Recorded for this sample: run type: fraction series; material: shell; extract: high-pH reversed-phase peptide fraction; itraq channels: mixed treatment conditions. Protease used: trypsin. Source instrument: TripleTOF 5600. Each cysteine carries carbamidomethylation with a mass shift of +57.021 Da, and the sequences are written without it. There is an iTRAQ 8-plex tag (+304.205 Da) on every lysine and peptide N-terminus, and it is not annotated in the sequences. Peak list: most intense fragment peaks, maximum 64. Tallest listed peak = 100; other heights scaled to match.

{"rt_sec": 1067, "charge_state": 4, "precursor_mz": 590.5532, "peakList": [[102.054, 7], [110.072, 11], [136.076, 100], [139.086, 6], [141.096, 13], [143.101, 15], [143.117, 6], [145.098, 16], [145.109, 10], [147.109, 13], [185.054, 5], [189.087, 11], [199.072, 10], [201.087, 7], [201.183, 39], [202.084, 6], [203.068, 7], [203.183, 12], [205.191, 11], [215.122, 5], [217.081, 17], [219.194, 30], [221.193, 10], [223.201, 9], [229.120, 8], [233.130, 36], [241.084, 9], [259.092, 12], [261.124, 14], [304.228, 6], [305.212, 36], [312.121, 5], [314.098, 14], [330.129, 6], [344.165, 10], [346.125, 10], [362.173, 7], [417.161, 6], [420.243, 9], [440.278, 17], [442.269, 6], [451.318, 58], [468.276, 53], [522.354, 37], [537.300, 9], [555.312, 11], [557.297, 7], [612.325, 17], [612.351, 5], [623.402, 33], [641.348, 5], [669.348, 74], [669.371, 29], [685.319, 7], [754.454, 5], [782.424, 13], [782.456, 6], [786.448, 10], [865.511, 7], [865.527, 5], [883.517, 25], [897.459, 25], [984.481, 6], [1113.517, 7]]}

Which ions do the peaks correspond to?
451.318 y1 | 522.354 y2 | 623.402 y3 | 883.517 y5 | 468.276 b1 | 555.312 b2 | 612.325 b3 | 669.348 b4 | 782.424 b5 | 897.459 b6 | 984.481 b7 | 865.511 y5-18 | 537.300 b2-18 | 440.278 a1 | 185.054 int. DS-18 | 189.087 int. SE-28 | 199.072 int. SE-18 | 201.087 int. EA | 202.084 int. SGG | 203.068 int. DS | 217.081 int. SE | 229.120 int. LD | 259.092 int. EE | 261.124 int. YP | 312.121 int. EEA-18 | 330.129 int. EEA | 346.125 int. SEE | 362.173 int. PYT | 417.161 int. SEEA | 102.054 immonium E | 136.076 immonium Y | 305.212 cleaved tag

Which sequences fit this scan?
YSGGLDSEEAYPYTAK [99%]

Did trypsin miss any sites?
There are none.

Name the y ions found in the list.
y1, y2, y3 and y5.

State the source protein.
Thiol protease aleurain-like (Ahy_A03g013804, A0A445DW87), residues 224 to 239 (not unique: other genes encoding it, 1).